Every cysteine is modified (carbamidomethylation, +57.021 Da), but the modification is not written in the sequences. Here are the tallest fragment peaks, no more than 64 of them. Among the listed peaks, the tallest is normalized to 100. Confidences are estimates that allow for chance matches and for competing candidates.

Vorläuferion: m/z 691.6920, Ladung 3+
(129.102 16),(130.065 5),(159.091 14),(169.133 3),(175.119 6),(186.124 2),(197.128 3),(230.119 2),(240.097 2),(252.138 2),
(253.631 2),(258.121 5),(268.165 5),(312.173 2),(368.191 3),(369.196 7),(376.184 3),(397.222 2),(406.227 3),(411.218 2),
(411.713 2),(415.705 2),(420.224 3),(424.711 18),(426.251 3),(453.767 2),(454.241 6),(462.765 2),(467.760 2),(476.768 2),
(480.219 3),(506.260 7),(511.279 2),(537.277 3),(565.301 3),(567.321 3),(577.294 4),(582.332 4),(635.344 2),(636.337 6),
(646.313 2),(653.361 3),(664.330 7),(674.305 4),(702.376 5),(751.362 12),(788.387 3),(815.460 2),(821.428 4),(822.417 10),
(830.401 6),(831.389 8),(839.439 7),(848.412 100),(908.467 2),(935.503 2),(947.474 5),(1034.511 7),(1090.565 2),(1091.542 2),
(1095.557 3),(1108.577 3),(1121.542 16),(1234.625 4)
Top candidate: QEKPVAWLSSVPSSAHGHR
Estimated probability: 0.99
Other possibilities: none in contention
Modifications: none
Elemental formula: C91H141N29O27
Calculated monoisotopic mass: 2072.0552 Da
Precursor error: -0.5 ppm
Cleavages seen: 15 of 18
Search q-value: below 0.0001
Organism: Mus musculus
Fragment annotation: immonium W (159.09), int. PV-CO (169.13), y1 (175.12), int. PV (197.13), b2-H2O (240.10), y4++ (253.63), int. AW (258.12), int. PVA (268.17), y2 (312.17), b3-H2O (368.19), y3 (369.20), y7++ (376.18), b7-H2O++ (411.22), b7-NH3++ (411.71), y8-H2O++ (415.71), b7++ (420.22), y8++ (424.71), int. PVAW (454.24), b8-H2O++ (467.76), b8++ (476.77), int. PSSAH (480.22), y4 (506.26), b9-H2O++ (511.28), b5-NH3 (565.30), y5 (577.29), b5 (582.33), b6-H2O (635.34), b6-NH3 (636.34), y6-H2O (646.31), b6 (653.36), y6 (664.33), y7 (751.36), b7-H2O (821.43), b7-NH3 (822.42), y8-H2O (830.40), y8-NH3 (831.39), b7 (839.44), y8 (848.41), y17++ (908.47), b8-NH3 (935.50), y9 (947.47), y10 (1034.51), b10-H2O (1108.58), y11 (1121.54), y12 (1234.63)

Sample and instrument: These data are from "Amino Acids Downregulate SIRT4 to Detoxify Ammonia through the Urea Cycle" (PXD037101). The sample was taken from Mus musculus. Sample conditions: material: liver; extract: carbamyl-lysine peptide immunoenrichment. enzyme=trypsin. Precursors were fragmented using HCD; instrument: Orbitrap Fusion Lumos.